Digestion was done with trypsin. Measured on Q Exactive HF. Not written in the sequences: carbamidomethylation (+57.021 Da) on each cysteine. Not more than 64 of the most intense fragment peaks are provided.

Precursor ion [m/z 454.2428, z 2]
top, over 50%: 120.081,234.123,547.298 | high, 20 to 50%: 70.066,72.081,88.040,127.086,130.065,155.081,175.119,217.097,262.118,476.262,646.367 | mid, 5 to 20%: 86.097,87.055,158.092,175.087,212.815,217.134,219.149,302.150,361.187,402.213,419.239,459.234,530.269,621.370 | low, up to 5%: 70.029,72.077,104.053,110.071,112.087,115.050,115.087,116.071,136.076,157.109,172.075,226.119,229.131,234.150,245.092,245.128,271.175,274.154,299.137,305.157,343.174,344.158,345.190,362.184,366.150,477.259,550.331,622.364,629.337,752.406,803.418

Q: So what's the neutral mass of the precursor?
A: Mass (neutral) 906.471 Da, computed as (m/z − 1.00728) × 2.

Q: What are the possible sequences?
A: {"NFVAGPFR": 0.99}

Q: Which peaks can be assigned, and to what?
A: a(2) at 234.123, imm F at 120.081, y(5) at 547.298, y(6) at 646.367, imm P at 70.066, y(1) at 175.119, imm V at 72.081, y(4) at 476.262, int GP at 155.081, b(2) at 262.118, int GP-CO at 127.086, y(4)-NH3 at 459.234, y(3)-NH3 at 402.213, int GPF at 302.150, b(3) at 361.187, a(1) at 87.055, y(5)-NH3 at 530.269, y(3) at 419.239, int PF-CO at 217.134, y(1)-NH3 at 158.092, b(2)-NH3 at 245.092, int PF at 245.128, b(3)-H2O at 343.174, imm R-NH3 at 112.087, y(2)-NH3 at 305.157, int AGP at 226.119, b(3)-NH3 at 344.158, y(5)^2 at 274.154, y(6)-NH3 at 629.337, y(1)-H2O at 157.109

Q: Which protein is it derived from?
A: Anaerobic selenocysteine-containing dehydrogenase (SAMN04488557_3923, A0A1I7NW51, Hyphomicrobium facile), residues 554 to 561 (other genes whose proteins hold it: 1).

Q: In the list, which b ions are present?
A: b2 and b3.